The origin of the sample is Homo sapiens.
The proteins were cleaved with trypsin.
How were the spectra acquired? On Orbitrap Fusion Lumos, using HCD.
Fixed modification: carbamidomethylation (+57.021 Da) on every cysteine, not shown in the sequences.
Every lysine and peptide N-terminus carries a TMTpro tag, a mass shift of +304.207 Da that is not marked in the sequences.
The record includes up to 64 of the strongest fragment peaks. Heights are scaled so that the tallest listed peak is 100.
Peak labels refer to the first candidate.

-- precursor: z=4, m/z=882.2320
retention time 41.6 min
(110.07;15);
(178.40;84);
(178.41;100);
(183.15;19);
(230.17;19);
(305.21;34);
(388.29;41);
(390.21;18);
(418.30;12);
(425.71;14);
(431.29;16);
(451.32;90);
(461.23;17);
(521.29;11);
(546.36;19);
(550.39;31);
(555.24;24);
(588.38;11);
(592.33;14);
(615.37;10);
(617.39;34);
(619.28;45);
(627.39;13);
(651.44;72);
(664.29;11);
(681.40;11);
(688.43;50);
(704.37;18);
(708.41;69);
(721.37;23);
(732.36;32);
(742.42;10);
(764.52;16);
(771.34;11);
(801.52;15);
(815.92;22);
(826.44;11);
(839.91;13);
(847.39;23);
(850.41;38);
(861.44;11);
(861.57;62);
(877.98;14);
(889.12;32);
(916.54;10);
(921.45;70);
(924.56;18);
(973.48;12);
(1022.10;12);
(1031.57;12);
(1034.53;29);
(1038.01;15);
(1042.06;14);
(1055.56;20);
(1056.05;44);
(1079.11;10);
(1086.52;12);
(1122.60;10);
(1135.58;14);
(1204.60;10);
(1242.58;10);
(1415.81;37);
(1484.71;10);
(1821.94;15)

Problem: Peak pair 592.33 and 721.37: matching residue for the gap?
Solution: It works out to 129.04, which fits glutamate (E) (residue mass 129.04).

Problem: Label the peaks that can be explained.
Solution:
451.32: y(1)
550.39: y(2)
651.44: y(3)
764.52: y(4)
861.57: y(5)
431.29: y(5)++
1415.81: y(11)
708.41: y(11)++
924.56: y(12)++
681.40: y(14)+++
1079.11: y(15)++
521.29: b(2)
592.33: b(3)
721.37: b(4)
850.41: b(5)
921.45: b(6)
1034.53: b(7)
1135.58: b(8)
1484.71: b(11)
839.91: b(13)++
1056.05: b(14)++
704.37: b(14)+++
889.12: b(20)+++
1204.60: b(9)-H2O
877.98: parent-NH3++++
555.24: PPGSSE internal
627.39: GHK internal
742.42: N[+0.9840]GHK internal
110.07: Imm-H
305.21: whole tag

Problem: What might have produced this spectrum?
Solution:
  SEAEEAITSFN[+0.9840]GHKPPGSSEPITVK (confidence 90%)
  SEAEEAITSFNGHKPPGSSEPITVK as its M+1 isotope (confidence 5%)
The extra dalton could be deamidation or an isotope peak.

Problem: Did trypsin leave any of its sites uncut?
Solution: None present.

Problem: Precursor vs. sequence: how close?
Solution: m/z (calc) = 882.2278; error = +4.8 ppm.